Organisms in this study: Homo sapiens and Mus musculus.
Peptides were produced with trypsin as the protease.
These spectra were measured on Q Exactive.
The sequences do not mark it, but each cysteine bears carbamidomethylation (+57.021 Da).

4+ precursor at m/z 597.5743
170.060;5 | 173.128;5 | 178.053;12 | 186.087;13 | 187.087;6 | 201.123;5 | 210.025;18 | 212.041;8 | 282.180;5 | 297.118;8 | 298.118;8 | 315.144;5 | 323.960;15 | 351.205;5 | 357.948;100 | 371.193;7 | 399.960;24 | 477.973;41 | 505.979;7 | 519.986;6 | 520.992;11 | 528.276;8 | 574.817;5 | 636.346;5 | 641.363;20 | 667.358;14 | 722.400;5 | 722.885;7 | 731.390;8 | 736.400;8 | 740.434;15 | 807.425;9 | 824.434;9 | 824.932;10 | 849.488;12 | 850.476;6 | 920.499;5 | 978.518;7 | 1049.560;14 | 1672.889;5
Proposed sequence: DKGLGGLVWQGQVAELTTQMKK [0.90]
Elemental formula: C105H175N29O32S
Calculated monoisotopic mass: 2386.2679 Da
Matched intensity: 28%
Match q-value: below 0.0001
Taxon: Homo sapiens
Residues whose order the peaks leave open: D1-G6, G11-Q12, T17-K22
Peak labels: 641.363 b(7), 740.434 b(8), 1049.560 y(9), 667.358 y(12)^2, 849.488 y(7), 824.932 y(14)^2 iso1, 824.434 y(14)^2, 731.390 y(13)^2, 736.400 y(6), 528.276 b(6), 722.885 y(13)-NH3^2, 978.518 y(8), 574.817 y(10)^2